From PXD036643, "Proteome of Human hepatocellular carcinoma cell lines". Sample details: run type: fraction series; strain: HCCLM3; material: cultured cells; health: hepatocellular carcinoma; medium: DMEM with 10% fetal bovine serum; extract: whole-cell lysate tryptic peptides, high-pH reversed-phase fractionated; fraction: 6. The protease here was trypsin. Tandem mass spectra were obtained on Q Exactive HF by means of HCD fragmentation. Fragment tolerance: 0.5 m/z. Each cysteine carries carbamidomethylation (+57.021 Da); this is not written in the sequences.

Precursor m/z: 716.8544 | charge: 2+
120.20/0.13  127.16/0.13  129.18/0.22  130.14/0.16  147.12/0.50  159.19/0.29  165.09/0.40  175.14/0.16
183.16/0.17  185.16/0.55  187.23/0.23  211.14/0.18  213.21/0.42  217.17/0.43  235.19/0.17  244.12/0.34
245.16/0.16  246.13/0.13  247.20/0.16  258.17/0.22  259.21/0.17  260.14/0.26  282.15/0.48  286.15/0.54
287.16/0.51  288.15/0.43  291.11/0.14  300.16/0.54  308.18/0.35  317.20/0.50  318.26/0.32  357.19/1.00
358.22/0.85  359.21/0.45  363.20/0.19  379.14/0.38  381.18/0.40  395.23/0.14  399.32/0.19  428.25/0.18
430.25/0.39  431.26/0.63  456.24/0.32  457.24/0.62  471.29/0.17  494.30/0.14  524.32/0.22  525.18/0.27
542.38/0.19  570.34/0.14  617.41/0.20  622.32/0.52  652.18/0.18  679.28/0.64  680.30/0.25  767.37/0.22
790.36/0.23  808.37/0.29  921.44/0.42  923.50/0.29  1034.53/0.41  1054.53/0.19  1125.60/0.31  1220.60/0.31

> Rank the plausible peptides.
1. FCAMGVSSVIHPK: secure

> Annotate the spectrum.
y1 +K (147.12), y2 +P (244.12), y3 +H (381.18), y4 +I (494.30), y7 +SSV (767.37), y9 +GV (923.50), y10 +M (1054.53), y11 +A (1125.60), b2 +FC (308.18), b3 +A (379.14), y1-H2O (129.18), y3-H2O (363.20), b2-NH3 (291.11), b9-H2O (921.44)

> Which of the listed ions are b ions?
b2 and b3.

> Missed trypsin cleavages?
No missed cleavages.

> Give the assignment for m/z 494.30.
It is y4 at m/z 494.30: the last 4 residues (IHPK), charge 1+.